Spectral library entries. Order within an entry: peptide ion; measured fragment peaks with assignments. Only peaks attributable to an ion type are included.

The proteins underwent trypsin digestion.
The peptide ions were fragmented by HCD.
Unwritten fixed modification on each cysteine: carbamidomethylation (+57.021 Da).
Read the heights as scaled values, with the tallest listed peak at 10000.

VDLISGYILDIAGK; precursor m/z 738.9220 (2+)
173.129=2557 (int. IS-CO)
187.109=1687 (a2)
201.124=3660 (int. IS)
204.136=2291 (y2)
215.102=5841 (b2)
229.118=2254 (int. DL)
249.160=2704 (int. YI-CO)
275.173=3706 (y3)
277.156=1326 (int. YI)
300.192=1387 (a3)
308.125=2032 (int. SGY)
328.189=8561 (b3)
388.257=2022 (y4)
503.282=1693 (y5)
616.366=2594 (y6)
729.449=1611 (y7)
949.536=4106 (y9)
1036.568=10000 (y10)
1149.649=3486 (y11)
Estimated confidence: 99%

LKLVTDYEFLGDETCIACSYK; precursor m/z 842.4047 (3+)
397.209=2495 (y3)
557.238=6143 (y4)
628.279=10000 (y5)
741.360=4407 (y6)
901.395=7403 (y7)
962.518=4648 (b8)
1002.447=6443 (y8)
1109.580=5835 (b9)
1246.502=2458 (y10)
1279.719=2484 (b11)
1303.531=9033 (y11)
Estimated confidence: 99%